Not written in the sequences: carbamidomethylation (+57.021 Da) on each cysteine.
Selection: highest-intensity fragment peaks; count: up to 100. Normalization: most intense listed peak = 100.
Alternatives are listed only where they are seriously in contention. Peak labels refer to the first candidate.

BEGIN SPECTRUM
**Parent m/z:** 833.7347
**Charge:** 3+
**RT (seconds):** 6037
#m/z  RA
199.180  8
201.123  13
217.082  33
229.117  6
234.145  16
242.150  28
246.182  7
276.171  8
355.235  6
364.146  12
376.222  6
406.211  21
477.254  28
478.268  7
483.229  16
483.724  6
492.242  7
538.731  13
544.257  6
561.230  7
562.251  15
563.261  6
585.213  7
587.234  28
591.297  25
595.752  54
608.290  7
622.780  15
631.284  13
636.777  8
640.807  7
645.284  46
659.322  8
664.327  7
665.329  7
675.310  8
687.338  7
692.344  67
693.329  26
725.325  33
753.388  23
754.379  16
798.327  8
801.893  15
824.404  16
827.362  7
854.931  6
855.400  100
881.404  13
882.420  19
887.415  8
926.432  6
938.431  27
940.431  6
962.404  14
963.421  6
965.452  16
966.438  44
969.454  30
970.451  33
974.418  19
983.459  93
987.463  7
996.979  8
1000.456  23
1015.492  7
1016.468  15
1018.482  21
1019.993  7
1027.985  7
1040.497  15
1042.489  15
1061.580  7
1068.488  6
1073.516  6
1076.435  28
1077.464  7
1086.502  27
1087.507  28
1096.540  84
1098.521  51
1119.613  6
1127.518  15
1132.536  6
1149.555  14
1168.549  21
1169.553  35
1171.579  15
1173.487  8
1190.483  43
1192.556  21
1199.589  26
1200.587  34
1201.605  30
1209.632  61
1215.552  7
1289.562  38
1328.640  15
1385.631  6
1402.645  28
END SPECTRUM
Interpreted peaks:
217.08,b2
242.15,internal IQ
246.18,y2
276.17,internal FK
355.24,internal LIQ
364.15,b3
406.21,y3
477.25,y4
483.23,y8-18^2
483.72,y8-17^2
492.24,b4
538.73,b9^2
585.21,internal PEDEN
587.23,b10-17^2
591.30,y5
595.75,b10^2
636.78,b11-17^2
645.28,b11^2
675.31,y6-17
692.34,y6
824.40,y14-18^2
855.40,y7
882.42,y15-17^2
962.40,b8
965.45,y8-18
966.44,y8-17
983.46,y8
1076.44,b9
1096.54,y9
1132.54,y19-18^2
1173.49,b10-17
1190.48,b10
1209.63,y10
1289.56,b11
1385.63,b12-17
1402.65,b12
Peptide matches:
* TDFKPEDENNVLIQYTNACVK isolated at M+1 [probable, 90%]
Mods: only the fixed ones
Theoretical neutral mass: 2497.1795 Da
Intensity explained: 52%
Bond coverage: 15 of 20
Organism: Homo sapiens
Observed mass: 2498.182 Da (M+1 peak)
Order taken from the database: T1-D2, P5-E8, V20-K21

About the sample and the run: Species: Homo sapiens. Sample conditions: run type: fraction series; material: cell lysate tryptic digest; method: 2D SCX-RP UHPLC-MS/MS, long gradients; fraction: SCX 50 mM salt step. Digestion enzyme: trypsin. Fragmentation was carried out by HCD.